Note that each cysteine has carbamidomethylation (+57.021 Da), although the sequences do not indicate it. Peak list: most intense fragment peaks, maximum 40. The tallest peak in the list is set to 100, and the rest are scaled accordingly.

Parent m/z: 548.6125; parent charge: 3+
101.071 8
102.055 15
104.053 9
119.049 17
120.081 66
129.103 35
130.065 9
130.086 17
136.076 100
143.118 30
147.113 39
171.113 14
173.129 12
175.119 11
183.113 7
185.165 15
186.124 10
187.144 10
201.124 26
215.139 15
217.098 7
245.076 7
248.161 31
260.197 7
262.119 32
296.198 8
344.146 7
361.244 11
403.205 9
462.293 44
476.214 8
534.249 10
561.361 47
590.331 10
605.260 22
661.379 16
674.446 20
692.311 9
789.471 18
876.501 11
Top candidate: FNVDEYSDLVTLTK (prob. 0.99)
PTMs: none
Calculated mass: 1642.8090 Da
From protein: Ras GTPase-activating-like protein IQGAP1 (IQGAP1, P46940)
Neutral mass: 1642.816 Da
Order taken from the database: F1-N2, V3-D4
Ion assignments:
101.071 8 ?
102.055 15 Imm-E
104.053 9 ?
119.049 17 ?
120.081 66 Imm-F
129.103 35 y1-18
130.065 9 ?
130.086 17 y1-17
136.076 100 Imm-Y
143.118 30 ?
147.113 39 y1
171.113 14 ?
173.129 12 int VT-28
175.119 11 ?
183.113 7 int VT-18
185.165 15 ?
186.124 10 ?
187.144 10 int TL-28
201.124 26 int VT
215.139 15 int TL
217.098 7 ?
245.076 7 int DE
248.161 31 y2
260.197 7 ?
262.119 32 b2
296.198 8 ?
344.146 7 int VDE
361.244 11 y3
403.205 9 ?
462.293 44 y4
476.214 8 b4
534.249 10 ?
561.361 47 y5
590.331 10 ?
605.260 22 b5
661.379 16 ?
674.446 20 y6
692.311 9 ?
789.471 18 y7
876.501 11 y8

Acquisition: Taxonomy: Homo sapiens. Recorded for this sample: material: cell line; strain: SKOV3IP1. The peptides come from proteins digested with trypsin. Fragment ions were generated by HCD.